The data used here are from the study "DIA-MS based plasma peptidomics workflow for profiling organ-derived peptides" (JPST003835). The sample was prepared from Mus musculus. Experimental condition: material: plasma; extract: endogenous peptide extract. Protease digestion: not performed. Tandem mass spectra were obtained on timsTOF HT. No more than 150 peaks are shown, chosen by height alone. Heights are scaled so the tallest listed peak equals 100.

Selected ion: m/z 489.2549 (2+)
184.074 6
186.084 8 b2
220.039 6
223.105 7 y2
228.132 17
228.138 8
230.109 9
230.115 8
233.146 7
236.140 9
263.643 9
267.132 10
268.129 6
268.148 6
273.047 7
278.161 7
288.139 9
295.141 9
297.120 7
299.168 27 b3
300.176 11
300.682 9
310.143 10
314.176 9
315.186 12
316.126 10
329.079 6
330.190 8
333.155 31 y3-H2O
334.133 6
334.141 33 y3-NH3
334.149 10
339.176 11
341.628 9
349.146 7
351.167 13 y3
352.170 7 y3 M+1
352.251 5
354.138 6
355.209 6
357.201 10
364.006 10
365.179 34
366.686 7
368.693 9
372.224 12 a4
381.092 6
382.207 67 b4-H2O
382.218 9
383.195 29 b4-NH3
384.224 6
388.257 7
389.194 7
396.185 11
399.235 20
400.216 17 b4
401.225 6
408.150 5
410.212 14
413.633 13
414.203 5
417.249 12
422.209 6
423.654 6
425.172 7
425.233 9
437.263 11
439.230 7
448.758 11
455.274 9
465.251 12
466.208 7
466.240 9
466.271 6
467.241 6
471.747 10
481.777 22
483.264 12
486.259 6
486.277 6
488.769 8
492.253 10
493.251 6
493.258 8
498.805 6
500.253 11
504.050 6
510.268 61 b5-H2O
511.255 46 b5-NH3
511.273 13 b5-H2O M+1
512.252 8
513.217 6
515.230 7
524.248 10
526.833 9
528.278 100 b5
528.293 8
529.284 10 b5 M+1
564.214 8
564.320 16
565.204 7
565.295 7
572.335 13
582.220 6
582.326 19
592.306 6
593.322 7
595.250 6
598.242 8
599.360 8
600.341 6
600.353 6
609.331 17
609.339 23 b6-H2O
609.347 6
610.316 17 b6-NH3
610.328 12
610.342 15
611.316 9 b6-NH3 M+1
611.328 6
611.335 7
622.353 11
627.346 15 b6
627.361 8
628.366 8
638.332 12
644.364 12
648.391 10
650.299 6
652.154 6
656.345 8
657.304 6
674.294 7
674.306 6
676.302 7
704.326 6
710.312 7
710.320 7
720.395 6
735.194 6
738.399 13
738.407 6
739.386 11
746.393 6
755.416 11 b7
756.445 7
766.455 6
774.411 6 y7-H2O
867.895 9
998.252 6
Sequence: QGLTQVQGF
Reliability: 99%
Modified residues: none
Molecular formula: C43H68N12O14
Calculated mass: 976.4978 Da
Error: -2.6 ppm
Cleavages seen: 6 of 8
Protein match: Dihydropyrimidine dehydrogenase [NADP(+)] (Dpyd, Q8CHR6)
Residues: 295-303
Species: Mus musculus
Precursor neutral mass: 976.495 Da
Order taken from the database: Q1-G2, G8-F9